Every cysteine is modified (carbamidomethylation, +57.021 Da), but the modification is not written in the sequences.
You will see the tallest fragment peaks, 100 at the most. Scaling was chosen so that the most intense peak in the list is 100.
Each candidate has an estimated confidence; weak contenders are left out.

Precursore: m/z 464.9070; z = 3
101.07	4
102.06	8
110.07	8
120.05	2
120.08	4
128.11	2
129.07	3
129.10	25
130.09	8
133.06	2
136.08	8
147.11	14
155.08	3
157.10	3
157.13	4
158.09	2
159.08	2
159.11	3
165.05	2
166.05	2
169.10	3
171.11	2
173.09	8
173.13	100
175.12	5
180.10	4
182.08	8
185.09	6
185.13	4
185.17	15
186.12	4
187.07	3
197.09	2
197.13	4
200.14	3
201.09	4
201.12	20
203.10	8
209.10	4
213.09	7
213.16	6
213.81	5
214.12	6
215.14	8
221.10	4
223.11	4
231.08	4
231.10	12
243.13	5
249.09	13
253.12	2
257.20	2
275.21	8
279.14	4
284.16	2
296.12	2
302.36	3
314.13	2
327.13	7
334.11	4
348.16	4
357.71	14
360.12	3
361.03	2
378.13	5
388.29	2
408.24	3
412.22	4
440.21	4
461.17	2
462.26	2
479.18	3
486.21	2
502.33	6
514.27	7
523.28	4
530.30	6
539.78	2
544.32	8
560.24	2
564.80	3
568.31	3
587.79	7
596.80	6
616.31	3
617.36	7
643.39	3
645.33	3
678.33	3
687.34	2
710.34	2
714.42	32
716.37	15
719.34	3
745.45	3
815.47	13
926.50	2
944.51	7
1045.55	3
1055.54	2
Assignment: SLM(+15.99)TETPDNIKK
Probability: 0.99
Could also be: -
Elemental formula: C58H101N15O22S
Theoretical neutral mass: 1391.6966 Da
Precursor mass error: +1.8 ppm
Matched intensity: 62%
Backbone bonds with an ion: 10 of 11
Specificity: one end was not made by the enzyme
Stretches of unproven order: S1-L2
Matched peaks:
a2	173.13
y6	714.42
y1-H2O	129.10
b2	201.12
y1	147.11
y6^2+	357.71
y7	815.47
internal M(+15.99)T	249.09
internal TE	231.10
y1-NH3	130.09
internal TE-CO	203.10
y2	275.21
immonium E	102.06
internal PDN	327.13
internal PD	213.09
y8	944.51
y5	617.36
y9-H2O^2+	514.27
y10-H2O^2+	587.79
internal PD-CO	185.09
y4	502.33
y10^2+	596.80
internal M(+15.99)TE	378.13
internal M(+15.99)T-CO	221.10
internal PDNI	440.21
y9^2+	523.28
internal M(+15.99)T-H2O	231.08
b3	348.16
y10-CH4SO^2+	564.80
y7^2+	408.24
internal M(+15.99)TET	479.18
internal PDNIK	568.31
y9	1045.55
internal M(+15.99)TE-H2O	360.12
y8-H2O	926.50
internal TPD	314.13
b3-CH4SO	284.16
b5-H2O	560.24
y3	388.29
internal TPD-H2O	296.12
y2-H2O	257.20

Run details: The analysed material came from Legionella pneumophila. Proteins were subjected to digestion with trypsin. Note that the data were acquired on Q Exactive with HCD fragmentation.